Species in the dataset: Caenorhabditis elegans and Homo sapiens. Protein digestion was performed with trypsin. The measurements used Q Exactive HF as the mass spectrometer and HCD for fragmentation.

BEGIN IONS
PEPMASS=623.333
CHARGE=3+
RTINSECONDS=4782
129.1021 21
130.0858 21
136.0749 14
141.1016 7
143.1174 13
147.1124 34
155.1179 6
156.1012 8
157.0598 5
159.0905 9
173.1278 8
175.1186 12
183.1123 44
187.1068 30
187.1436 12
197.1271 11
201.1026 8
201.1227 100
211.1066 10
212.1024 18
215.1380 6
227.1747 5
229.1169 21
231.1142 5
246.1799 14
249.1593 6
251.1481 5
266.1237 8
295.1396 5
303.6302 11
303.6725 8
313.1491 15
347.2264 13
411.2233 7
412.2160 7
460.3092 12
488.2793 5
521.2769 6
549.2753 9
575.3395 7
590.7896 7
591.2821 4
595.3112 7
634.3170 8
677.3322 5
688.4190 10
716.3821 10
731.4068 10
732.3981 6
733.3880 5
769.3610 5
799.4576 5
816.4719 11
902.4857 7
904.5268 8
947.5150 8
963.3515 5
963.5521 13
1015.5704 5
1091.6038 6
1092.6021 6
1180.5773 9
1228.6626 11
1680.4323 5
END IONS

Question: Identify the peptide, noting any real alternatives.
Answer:
  EVPNTVHQFQLDITVK (confident)

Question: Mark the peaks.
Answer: 129.10: y1-H2O, 130.09: y1-NH3, 147.11: y1, 187.14: int. IT-CO, 197.13: int. VP, 201.12: a2, 211.11: b2-H2O, 212.10: int. PN, 215.14: int. IT, 229.12: b2, 246.18: y2, 266.12: int. HQ, 295.14: int. PNT-H2O, 313.15: int. PNT, 347.23: y3, 412.22: int. VPNT, 460.31: y4, 549.28: int. PNTVH, 575.34: y5, 590.79: b10^2, 677.33: int. PNTVHQ, 688.42: y6, 799.46: y7-NH3, 816.47: y7, 963.55: y8, 1091.60: y9, 1092.60: y9 isotope, 1180.58: b10, 1228.66: y10

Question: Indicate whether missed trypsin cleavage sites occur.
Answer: No.

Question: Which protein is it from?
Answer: NADH dehydrogenase [ubiquinone] 1 alpha subcomplex subunit 6 (NDUFA6, P56556, Homo sapiens), residues 42 to 57.

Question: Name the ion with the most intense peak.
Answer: The annotation at m/z 201.1227 is a2, which stands for the first 2 residues (EV), charge 1+, minus CO.

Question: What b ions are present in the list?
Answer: b2 and b10.